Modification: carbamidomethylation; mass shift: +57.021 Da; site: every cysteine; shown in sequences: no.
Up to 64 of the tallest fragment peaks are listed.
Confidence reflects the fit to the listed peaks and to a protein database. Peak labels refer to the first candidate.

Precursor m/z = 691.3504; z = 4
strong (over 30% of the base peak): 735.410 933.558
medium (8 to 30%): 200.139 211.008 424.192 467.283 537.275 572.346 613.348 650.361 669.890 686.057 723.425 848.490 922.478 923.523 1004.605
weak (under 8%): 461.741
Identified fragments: 723.425 [y6+], 933.558 [y8+], 467.283 [y8++], 1004.605 [y9+], 424.192 [b4+], 537.275 [b5+], 650.361 [b6+], 922.478 [b9+], 461.741 [b9++]
Best hit: ASHQIISNASCTTNCLAPIAQVLHR
Probability: 90%
Not ruled out: none close
Mods: only the fixed ones
Formula: C115H192N38O37S2
Calculated mass: 2761.3752 Da
Precursor error: -1.0 ppm
Matched intensity: 54%
Bonds covered: 7 of 24
From protein: Glyceraldehyde-3-phosphate dehydrogenase (gapA, Q88P44)

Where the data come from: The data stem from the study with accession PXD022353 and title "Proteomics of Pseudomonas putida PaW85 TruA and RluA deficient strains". This one is from Pseudomonas putida KT2440. Sample details: strain: PaW85 (KT2440 isogenic); material: whole cells; genotype: truA deletion; medium: M9 glucose + casamino acids; time: mid-log phase. The protease here was trypsin. Which instrument? LTQ Orbitrap XL.